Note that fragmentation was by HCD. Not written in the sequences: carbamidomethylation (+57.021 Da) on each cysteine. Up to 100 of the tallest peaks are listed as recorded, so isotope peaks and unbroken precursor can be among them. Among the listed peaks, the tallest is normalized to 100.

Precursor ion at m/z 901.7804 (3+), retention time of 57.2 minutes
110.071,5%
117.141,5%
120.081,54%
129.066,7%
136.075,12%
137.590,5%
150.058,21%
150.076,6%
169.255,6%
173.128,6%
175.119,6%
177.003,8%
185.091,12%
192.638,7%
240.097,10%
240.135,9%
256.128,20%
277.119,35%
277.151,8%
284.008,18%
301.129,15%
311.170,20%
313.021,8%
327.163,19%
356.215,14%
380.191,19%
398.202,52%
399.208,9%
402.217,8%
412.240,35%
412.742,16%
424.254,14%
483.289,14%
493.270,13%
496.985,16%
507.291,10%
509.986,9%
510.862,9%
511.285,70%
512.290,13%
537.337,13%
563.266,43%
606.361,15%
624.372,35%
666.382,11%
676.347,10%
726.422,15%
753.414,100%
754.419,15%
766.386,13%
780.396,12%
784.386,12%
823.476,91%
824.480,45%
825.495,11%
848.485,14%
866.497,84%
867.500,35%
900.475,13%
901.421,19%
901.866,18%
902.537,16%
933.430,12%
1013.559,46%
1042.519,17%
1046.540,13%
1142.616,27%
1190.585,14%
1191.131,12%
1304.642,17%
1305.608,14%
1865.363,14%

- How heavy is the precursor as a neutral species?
  Result 2702.319 Da; calc: (m/z − 1.00728) × 3.

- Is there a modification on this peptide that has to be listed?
  Modifications to report: none.

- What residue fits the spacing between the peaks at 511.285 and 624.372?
  Difference 113.087, in line with leucine or isoleucine (L/I) (residue mass 113.084).

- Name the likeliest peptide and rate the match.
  {"SPAAAILELFEEQNGSLQELHYLM": 0.99}

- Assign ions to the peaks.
  - 150.06: y1
- 563.27: y4
- 676.35: y5
- 933.43: y7
- 1046.54: y8
- 1190.59: y10
- 1304.64: y11
- 185.09: b2
- 256.13: b3
- 327.16: b4
- 398.20: b5
- 511.29: b6
- 624.37: b7
- 753.41: b8
- 866.50: b9
- 1013.56: b10
- 1142.62: b11
- 380.19: b5-H2O
- 493.27: b6-H2O
- 606.36: b7-H2O
- 848.49: b9-H2O
- 483.29: a6
- 240.14: int PAA
- 277.12: int FE
- 301.13: int HY
- 311.17: int PAAA
- 356.22: int ILE
- 424.25: int PAAAI
- 537.34: int PAAAIL
- 110.07: immonium H
- 120.08: immonium F
- 136.08: immonium Y
- 399.21: b5 isotope
- 512.29: b6 isotope
- 754.42: b8 isotope
- 867.50: b9 isotope